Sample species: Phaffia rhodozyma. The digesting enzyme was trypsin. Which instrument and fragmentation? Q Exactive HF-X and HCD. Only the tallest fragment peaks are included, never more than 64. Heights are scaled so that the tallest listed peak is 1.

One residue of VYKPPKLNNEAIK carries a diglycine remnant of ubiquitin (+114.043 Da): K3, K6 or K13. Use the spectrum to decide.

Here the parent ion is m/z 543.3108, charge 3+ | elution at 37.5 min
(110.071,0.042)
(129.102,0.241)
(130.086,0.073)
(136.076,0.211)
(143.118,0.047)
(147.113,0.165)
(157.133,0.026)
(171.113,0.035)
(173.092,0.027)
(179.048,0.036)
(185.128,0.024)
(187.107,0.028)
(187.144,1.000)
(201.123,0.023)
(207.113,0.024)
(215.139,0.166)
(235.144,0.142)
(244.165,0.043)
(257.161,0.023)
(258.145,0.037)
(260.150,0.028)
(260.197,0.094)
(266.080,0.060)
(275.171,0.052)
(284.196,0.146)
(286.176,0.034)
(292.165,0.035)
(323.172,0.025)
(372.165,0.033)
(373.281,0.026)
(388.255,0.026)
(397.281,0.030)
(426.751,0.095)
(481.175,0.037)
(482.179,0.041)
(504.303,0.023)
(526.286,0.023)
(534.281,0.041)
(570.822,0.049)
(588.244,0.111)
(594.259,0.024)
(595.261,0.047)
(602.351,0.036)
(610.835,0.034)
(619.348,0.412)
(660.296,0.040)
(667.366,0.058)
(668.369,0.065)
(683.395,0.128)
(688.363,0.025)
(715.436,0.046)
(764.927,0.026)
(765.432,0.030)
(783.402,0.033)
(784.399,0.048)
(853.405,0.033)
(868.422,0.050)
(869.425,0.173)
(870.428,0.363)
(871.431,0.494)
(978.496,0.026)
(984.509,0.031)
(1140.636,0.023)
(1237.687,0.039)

K6, not K3, is consistent with y9 2+ at 570.822, y10 2+ at 619.348 and y10 at 1237.687. A fit to y1 at 147.113 and y2 at 260.197 is obtained with K6 and not with K13. With the modification at K6, the peptide reads VYKPPK(+114.04)LNNEAIK.

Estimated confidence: 99%
Identified fragments: 147.113 is y1; 260.197 is y2; 688.363 is y6; 1140.636 is y9; 570.822 is y9 2+; 1237.687 is y10; 619.348 is y10 2+; 683.395 is y11 2+; 764.927 is y12 2+; 129.102 is y1-H2O; 130.086 is y1-NH3; 610.835 is y10-NH3 2+; 235.144 is a2; 136.076 is imm. Y; 765.432 is y12 2+ iso1